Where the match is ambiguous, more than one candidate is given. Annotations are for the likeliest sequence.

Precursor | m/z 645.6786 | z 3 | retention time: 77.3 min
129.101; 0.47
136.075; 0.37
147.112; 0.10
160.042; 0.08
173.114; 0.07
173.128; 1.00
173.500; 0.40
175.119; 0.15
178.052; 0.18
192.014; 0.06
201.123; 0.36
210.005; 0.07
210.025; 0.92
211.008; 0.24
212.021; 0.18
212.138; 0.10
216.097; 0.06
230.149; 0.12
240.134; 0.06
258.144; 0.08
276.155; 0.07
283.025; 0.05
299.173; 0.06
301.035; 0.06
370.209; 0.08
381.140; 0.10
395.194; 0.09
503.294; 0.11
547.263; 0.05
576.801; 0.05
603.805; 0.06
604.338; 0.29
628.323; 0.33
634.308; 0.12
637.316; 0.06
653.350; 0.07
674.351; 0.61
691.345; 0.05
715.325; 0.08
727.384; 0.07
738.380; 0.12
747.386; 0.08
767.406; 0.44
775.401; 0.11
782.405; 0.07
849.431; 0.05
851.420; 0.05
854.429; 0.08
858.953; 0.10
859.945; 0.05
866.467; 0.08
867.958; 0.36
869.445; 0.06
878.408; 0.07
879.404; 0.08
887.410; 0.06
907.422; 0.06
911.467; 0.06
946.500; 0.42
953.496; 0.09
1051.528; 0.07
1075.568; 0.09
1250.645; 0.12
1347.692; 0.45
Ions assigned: {"y1": 175.119, "y4": 503.294, "y5": 604.338, "y6": 767.406, "y7": 866.467, "y8": 953.496, "y11": 1250.645, "y12": 1347.692, "y12²⁺": 674.351, "y16²⁺": 867.958, "b2": 201.123, "b3": 258.144, "y7-NH3": 849.431, "y16-H2O²⁺": 858.953, "b3-H2O": 240.134, "b11-H2O": 1051.528, "a2": 173.128, "a3": 230.149, "internal PPAE": 395.194, "immonium Y": 136.075}
ID: TVGTTKPPAESVYTSLQR (prob. 0.99)
Modified residues: none
Formula: C84H139N23O29
Calculated mass: 1934.0109 Da
Precursor mass error: +1.6 ppm
Intensity explained: 46%
Backbone bonds with an ion: 10 of 17
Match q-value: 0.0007
From protein: NFAT activation molecule 1 (Nfam1, Q8R4V1)
Protein positions: 203-220
Taxon: Mus musculus
Precursor neutral mass: 1934.014 Da
Cleavage: one end was not made by the enzyme
Residues whose order the peaks leave open: T1-V2, T4-K6, P8-E10, S15-Q17

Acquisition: Sampled organism(s): Mus musculus. For digestion, trypsin was used. For these measurements the instrument was Orbitrap Fusion Lumos and fragmentation was done by HCD.